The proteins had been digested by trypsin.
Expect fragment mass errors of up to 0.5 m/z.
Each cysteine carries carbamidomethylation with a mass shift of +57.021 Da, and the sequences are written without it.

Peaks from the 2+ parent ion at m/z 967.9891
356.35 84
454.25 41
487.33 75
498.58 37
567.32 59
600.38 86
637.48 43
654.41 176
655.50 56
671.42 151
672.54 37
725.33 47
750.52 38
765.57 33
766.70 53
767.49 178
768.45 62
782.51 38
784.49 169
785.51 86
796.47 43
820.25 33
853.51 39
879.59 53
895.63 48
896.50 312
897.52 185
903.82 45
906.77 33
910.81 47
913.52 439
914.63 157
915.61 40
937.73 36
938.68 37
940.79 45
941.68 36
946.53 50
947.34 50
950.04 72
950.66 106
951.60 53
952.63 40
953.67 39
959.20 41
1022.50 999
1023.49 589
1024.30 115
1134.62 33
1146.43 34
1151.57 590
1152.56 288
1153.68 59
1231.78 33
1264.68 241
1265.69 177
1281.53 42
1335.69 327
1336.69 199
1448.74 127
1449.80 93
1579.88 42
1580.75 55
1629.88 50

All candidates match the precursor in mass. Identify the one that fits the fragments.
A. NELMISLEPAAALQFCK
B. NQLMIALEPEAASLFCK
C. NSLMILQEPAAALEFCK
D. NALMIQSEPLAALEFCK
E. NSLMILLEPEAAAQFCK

Candidate B, NQLMIALEPEAASLFCK.

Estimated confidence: 0.99
Peak assignments:
1022.50  y9
1151.57  y10
1023.49  y9 13C
913.52  b8
1335.69  y12
896.50  b8-NH3
1152.56  y10 13C
1264.68  y11
1336.69  y12 13C
897.52  b8-NH3 13C
767.49  b7-NH3
1265.69  y11 13C
654.41  y5 or b6-NH3
784.49  b7
914.63  b8 13C
671.42  b6
1448.74  y13
1449.80  y13 13C
600.38  b5
785.51  b7 13C
356.35  b3
487.33  b4
768.45  b7-NH3 13C
567.32  y4
895.63  b8-H2O
725.33  y6
796.47  y7
1579.88  y14
454.25  y3
959.20  precursor-H2O++
672.54  b6 13C
1134.62  y10-NH3